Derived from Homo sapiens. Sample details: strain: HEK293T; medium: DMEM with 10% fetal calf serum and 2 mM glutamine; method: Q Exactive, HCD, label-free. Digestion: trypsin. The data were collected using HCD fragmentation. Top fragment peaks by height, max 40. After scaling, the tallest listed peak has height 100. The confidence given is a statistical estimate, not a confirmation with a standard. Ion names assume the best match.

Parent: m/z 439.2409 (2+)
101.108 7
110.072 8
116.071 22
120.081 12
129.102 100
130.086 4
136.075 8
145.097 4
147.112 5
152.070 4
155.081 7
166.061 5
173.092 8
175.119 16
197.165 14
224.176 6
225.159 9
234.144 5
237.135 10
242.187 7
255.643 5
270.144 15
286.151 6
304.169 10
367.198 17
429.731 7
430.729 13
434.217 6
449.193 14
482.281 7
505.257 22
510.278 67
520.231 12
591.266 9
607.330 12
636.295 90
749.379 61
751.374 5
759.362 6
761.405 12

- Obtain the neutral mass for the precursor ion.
  876.467 Da, where the mass equals 2 times (m/z − 1.00728).

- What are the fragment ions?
  y1+ +R (175.119); y3+ +MQ (434.217); y4+ +A (505.257); y5+ +M (636.295); y6+ +L (749.379); b2+ +KL (242.187); y2-NH3+ (286.151); b2-H2O+ (224.176); b2-NH3+ (225.159); a1+ (101.108); precursor-NH3++ (430.729)

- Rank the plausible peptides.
  KLMAMQR, probability 0.99

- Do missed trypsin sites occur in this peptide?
  The count is 1, after K1.